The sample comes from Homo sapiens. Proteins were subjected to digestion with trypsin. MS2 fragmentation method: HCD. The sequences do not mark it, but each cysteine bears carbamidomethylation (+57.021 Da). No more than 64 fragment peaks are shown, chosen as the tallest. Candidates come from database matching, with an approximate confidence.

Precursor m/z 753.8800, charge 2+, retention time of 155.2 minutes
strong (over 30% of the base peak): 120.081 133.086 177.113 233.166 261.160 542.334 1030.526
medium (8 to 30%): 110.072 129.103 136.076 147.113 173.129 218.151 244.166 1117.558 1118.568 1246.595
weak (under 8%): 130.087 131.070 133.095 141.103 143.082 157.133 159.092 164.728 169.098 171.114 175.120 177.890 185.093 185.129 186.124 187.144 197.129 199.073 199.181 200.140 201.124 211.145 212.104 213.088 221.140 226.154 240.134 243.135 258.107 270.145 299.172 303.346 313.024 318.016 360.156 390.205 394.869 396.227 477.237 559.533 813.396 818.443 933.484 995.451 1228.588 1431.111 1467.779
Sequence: FLESPDFQ(deam)PNIAK
ID confidence: 0.99
Chemical formula: C70H103N15O22
Theoretical neutral mass: 1505.7402 Da
Precursor mass error: +3.5 ppm
Backbone bonds with an ion: 8 of 12
Stretches of unproven order: F1-L2, F7-Q8, P9-I11
Fragment annotation: 147.11 is y1; 218.15 is y2; 542.33 is y5; 818.44 is y7; 933.48 is y8; 1030.53 is y9; 1117.56 is y10; 1246.60 is y11; 261.16 is b2; 390.21 is b3; 477.24 is b4; 129.10 is y1-H2O; 130.09 is y1-NH3; 200.14 is y2-H2O; 201.12 is y2-NH3; 1228.59 is y11-H2O; 233.17 is a2; 157.13 is internal-IA-CO; 185.09 is internal-SP; 185.13 is internal-IA; 212.10 is internal-PN; 213.09 is internal-PD; 243.14 is internal-LE; 299.17 is internal-NIA; 360.16 is internal-PDF; 396.23 is internal-PNIA; 120.08 is imm(F); 1118.57 is y10 13C